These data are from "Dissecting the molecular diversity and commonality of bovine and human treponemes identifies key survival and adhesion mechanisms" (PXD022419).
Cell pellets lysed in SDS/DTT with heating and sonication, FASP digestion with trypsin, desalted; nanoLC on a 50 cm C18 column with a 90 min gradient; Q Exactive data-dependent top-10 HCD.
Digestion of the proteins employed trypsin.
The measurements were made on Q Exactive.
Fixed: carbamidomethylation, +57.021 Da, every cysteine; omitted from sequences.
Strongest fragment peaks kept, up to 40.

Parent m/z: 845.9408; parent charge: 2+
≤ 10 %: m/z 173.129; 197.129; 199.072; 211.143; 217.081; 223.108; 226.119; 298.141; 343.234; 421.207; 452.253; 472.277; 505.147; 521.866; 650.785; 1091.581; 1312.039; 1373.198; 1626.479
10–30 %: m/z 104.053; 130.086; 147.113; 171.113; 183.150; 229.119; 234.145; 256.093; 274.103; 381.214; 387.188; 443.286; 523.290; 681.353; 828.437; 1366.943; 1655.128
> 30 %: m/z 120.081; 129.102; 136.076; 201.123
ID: IGTDLSYLFGTAAFSK (very high)
PTMs: none
Calculated mass: 1689.8614 Da
Bond coverage: 8 of 15
Residues whose order the peaks leave open: I1-G2, T3-D4, L5-F9, G10-T11
Identified fragments:
| m/z | ion |
|---|---|
| 120.081 | F immonium |
| 129.102 | y1-18 |
| 130.086 | y1-17 |
| 136.076 | Y immonium |
| 147.113 | y1 |
| 171.113 | b2 |
| 173.129 | internal-LS-28 |
| 199.072 | internal-TD-18 |
| 201.123 | internal-LS |
| 217.081 | internal-TD |
| 229.119 | internal-DL |
| 234.145 | y2 |
| 256.093 | internal-GTD-18 |
| 274.103 | internal-GTD |
| 381.214 | y3 |
| 387.188 | b4 |
| 452.253 | y4 |
| 523.290 | y5 |
| 681.353 | y7 |